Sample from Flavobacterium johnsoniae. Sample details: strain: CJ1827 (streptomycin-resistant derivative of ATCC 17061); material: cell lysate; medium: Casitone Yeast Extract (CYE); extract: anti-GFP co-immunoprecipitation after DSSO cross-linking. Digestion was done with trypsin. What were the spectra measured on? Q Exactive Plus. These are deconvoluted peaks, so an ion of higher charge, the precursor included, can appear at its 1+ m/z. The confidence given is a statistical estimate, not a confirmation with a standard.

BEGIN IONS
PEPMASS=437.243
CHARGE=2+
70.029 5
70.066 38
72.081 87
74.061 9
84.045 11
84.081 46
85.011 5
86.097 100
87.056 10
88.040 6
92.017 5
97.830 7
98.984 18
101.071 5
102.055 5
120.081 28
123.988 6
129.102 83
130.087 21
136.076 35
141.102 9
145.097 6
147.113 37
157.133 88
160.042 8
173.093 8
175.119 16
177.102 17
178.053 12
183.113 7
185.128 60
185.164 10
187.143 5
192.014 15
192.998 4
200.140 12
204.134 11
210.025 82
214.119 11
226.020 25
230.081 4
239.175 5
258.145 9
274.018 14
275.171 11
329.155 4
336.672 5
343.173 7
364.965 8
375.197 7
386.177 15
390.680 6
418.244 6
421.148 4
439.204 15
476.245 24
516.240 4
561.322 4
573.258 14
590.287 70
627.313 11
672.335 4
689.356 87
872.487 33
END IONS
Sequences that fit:
#1 ALVNTAER (almost certain, 99%)
Modifications: none | Calculated monoisotopic mass: 872.4716 Da | Bond coverage: 5 of 7 | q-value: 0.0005 | Observed mass: 872.471 Da | Stretches of unproven order: A1-L2, A6-E7
Peaks accounted for: immonium V at 72.081 | immonium T at 74.061 | immonium E-18 at 84.045 | immonium L/I at 86.097 | immonium N at 87.056 | immonium E at 102.055 | int TA-28 at 145.097 | a2 at 157.133 | int TA at 173.093 | y1 at 175.119 | b2 at 185.128 | int VN at 214.119 | y6-17^2 at 336.672 | y3 at 375.197 | y4 at 476.245 | y5-17 at 573.258 | y5 at 590.287 | y6-17 at 672.335 | y6 at 689.356